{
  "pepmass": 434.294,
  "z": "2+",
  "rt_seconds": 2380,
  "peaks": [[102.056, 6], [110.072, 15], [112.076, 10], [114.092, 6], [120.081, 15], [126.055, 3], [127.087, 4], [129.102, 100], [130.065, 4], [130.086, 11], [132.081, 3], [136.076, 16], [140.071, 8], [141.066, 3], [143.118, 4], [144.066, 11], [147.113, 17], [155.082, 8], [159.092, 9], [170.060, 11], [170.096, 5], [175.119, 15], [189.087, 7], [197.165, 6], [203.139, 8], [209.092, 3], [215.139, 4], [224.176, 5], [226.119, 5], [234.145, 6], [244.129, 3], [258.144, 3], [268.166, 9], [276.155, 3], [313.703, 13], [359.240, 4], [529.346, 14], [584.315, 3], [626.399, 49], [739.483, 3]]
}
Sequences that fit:
* KLPGIIAR 0.99
Calculated mass: 866.5702 Da | Intensity explained: 26% | Bond coverage: 5 of 7 | Observed mass: 866.573 Da
Fragment assignments: 175.119 y1; 224.176 b2-H2O; 268.166 internal LPG; 313.703 y6++; 359.240 y3; 529.346 y5; 626.399 y6; 739.483 y7

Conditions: The sample originates from Equus caballus. Sample conditions: material: synovial fluid; extract: ProteoMiner depleted. The proteins had been digested by trypsin. Data were collected on Q Exactive.